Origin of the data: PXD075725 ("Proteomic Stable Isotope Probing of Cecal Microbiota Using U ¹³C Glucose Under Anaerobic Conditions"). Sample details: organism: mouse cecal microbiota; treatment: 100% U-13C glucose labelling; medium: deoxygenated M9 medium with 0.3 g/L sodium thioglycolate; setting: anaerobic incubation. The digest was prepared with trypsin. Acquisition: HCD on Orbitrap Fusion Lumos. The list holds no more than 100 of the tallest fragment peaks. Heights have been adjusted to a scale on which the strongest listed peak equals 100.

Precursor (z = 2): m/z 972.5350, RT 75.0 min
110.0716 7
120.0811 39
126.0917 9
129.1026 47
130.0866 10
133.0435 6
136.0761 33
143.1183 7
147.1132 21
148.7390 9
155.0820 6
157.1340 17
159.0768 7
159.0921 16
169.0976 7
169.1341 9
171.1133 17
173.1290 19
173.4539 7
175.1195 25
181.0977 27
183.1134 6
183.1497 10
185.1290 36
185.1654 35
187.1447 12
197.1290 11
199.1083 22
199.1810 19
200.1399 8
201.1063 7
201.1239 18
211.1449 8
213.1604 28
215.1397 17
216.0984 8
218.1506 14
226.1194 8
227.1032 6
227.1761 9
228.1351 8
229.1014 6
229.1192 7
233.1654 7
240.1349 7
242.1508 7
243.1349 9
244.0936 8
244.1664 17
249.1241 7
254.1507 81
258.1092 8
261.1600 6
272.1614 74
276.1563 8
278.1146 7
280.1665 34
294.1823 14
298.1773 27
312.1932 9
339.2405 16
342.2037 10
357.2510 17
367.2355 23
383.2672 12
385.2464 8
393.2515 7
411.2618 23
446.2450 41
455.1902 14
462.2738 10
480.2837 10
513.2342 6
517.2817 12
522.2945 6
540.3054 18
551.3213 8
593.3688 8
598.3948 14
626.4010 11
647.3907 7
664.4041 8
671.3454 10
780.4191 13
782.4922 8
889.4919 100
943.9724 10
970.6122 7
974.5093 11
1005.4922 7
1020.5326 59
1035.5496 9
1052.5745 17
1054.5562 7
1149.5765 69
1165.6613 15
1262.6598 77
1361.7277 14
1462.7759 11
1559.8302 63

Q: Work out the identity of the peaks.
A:
- y7, 889.4919
- b3-H2O, 254.1507
- y10, 1262.6598
- b3, 272.1614
- y9, 1149.5765
- y13, 1559.8302
- y8, 1020.5326
- b2, 185.1290
- internal-VI-CO, 185.1654
- internal-SLP-H2O, 280.1665
- Y immonium, 136.0761
- internal-VI, 213.1604
- internal-SLP, 298.1773
- internal-PT-H2O, 181.0977
- y1, 175.1195
- internal-LPTV, 411.2618
- b4-H2O, 367.2355
- internal-PT, 199.1083
- internal-SL-CO, 173.1290
- internal-SL, 201.1239
- internal-PTVIE, 540.3054
- a4, 357.2510
- a2, 157.1340
- a3, 244.1664
- internal-PT-CO, 171.1133
- internal-IE-CO, 215.1397
- y11, 1361.7277
- internal-LPT-H2O, 294.1823
- y13^2+, 780.4191
- y12, 1462.7759
- internal-LP-CO, 183.1497
- internal-PTVIEM, 671.3454
- internal-VIE, 342.2037
- internal-IE, 243.1349
- internal-LPT, 312.1932
- internal-LP, 211.1449
- b7-H2O, 664.4041
- b4, 385.2464
- internal-YN, 278.1146
- internal-QI, 242.1508
- internal-AS, 159.0768
- internal-MP-CO, 201.1063
- internal-MP, 229.1014
- internal-SL-H2O, 183.1134

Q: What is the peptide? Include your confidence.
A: LASLPTVIEMPYNQIVR (99%)